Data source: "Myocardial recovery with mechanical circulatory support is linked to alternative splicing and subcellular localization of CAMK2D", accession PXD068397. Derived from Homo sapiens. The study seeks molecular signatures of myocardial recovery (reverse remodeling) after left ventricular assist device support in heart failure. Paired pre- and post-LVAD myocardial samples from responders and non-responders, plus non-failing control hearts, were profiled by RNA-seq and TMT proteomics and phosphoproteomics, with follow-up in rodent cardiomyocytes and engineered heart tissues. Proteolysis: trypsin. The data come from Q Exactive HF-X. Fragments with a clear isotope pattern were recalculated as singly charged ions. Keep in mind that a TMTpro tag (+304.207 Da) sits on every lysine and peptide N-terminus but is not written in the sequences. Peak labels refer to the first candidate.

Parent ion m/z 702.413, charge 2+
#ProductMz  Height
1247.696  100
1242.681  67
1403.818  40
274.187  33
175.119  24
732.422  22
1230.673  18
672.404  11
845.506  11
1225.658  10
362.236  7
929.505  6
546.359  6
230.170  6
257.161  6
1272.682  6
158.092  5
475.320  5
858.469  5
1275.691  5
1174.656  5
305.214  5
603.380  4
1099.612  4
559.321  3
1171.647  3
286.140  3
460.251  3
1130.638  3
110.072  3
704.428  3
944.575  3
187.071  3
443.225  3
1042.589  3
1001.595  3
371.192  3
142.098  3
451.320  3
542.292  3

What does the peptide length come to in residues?
Its length is 11 residues.

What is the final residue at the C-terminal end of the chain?
Arginine (R)

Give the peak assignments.
* 175.119 = y1
* 274.187 = y2
* 460.251 = y4
* 559.321 = y5
* 672.404 = y6
* 858.469 = y8
* 929.505 = y9
* 1042.589 = y10
* 362.236 = b1
* 475.320 = b2
* 546.359 = b3
* 603.380 = b4
* 732.422 = b5
* 845.506 = b6
* 944.575 = b7
* 1001.595 = b8
* 1130.638 = b9
* 158.092 = y1-NH3
* 257.161 = y2-NH3
* 443.225 = y4-NH3
* 542.292 = y5-NH3
* 704.428 = a5
* 1403.818 = parent
* 286.140 = int VGE
* 371.192 = int LAGE
* 305.214 = tag ion

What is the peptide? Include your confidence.
GLAGEIVGEVR, 0.99

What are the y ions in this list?
y1, y2, y4, y5, y6, y8, y9 and y10.

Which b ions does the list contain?
b1, b2, b3, b4, b5, b6, b7, b8 and b9.

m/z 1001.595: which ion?
m/z 1001.595 is b8: the first 8 residues (GLAGEIVG), charge 1+.